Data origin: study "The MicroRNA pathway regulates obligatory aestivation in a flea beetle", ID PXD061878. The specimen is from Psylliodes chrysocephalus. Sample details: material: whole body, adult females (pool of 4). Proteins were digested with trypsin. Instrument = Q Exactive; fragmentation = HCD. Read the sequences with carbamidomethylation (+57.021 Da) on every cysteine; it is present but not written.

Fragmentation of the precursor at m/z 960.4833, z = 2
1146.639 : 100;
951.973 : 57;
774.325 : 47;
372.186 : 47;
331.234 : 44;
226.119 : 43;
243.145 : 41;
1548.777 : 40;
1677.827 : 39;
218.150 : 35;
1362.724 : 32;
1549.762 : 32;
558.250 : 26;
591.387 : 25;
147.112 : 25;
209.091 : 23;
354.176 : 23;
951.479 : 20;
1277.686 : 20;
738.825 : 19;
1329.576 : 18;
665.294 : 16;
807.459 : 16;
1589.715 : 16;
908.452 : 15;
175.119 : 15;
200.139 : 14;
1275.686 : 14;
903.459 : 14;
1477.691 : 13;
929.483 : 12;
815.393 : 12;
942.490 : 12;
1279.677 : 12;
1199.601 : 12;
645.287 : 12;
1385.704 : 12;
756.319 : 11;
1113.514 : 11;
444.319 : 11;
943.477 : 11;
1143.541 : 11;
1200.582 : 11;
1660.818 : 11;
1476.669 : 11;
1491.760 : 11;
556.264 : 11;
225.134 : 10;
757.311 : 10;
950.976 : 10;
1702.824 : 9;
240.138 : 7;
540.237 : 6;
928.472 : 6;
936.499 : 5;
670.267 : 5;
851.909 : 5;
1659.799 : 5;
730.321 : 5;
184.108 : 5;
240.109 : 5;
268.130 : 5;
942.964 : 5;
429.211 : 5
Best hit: NKEGESEPLETDFILAK, 99%
Mods: none
Formula: C84H134N20O31
Theoretical neutral mass: 1918.9524 Da
Explained intensity: 77%
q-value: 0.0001
Protein: non-specific serine/threonine protein kinase (PSYICH_LOCUS4557, A0A9P0CR31)
Precursor neutral mass: 1918.952 Da
Order not fixed by the main ion series: P8-L9, T11-D12
Annotation:
147.112  y1
218.150  y2
331.234  y3
444.319  y4
591.387  y5
807.459  y7
936.499  y8
1146.639  y10
1275.686  y11
1362.724  y12
1491.760  y13
1548.777  y14
1677.827  y15
903.459  y16^2
243.145  b2
372.186  b3
429.211  b4
558.250  b5
645.287  b6
774.325  b7
1113.514  b10
1329.576  b12
665.294  b12^2
1476.669  b13
738.825  b13^2
1589.715  b14
1702.824  b15
851.909  b15^2
200.139  y2-H2O
1659.799  y15-H2O
1660.818  y15-NH3
225.134  b2-H2O
226.119  b2-NH3
354.176  b3-H2O
540.237  b5-H2O
756.319  b7-H2O
757.311  b7-NH3
730.321  b13-NH3^2
951.479  p-H2O^2
951.973  p-NH3^2
556.264  PLETD internal